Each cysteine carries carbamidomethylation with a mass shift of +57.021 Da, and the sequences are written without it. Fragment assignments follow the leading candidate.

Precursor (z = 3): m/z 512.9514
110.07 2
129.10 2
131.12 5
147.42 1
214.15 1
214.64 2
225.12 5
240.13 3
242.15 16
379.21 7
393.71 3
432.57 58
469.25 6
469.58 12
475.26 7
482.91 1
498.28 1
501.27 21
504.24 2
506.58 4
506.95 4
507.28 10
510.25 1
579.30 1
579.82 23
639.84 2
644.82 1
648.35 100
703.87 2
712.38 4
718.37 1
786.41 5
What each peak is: 214.64 is y3^2 +RPR | 579.82 is y9^2 | 648.35 is y10^2 +H | 432.57 is y10^3 | 712.38 is y11^2 +Q | 475.26 is y11^3 | 242.15 is b2 +LQ | 379.21 is b3 +H | 510.25 is b4 +M | 639.84 is y10-NH3^2 | 703.87 is y11-NH3^2 | 225.12 is b2-NH3 | 214.15 is a2 | 506.95 is p-H2O^3 | 507.28 is p-NH3^3 | 110.07 is imm(H)
Top hit: LQHMTIQKERPR 90%
Modified residues: none | Formula: C65H113N23O18S | Mass error: -2.0 ppm | Explained intensity: 78% | Precursor neutral mass: 1535.832 Da | Stretches of unproven order: T5-E9, R10-R12

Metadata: Recorded for this sample: run type: standard. Fragmentation = HCD. Sample: chemically synthesised peptides.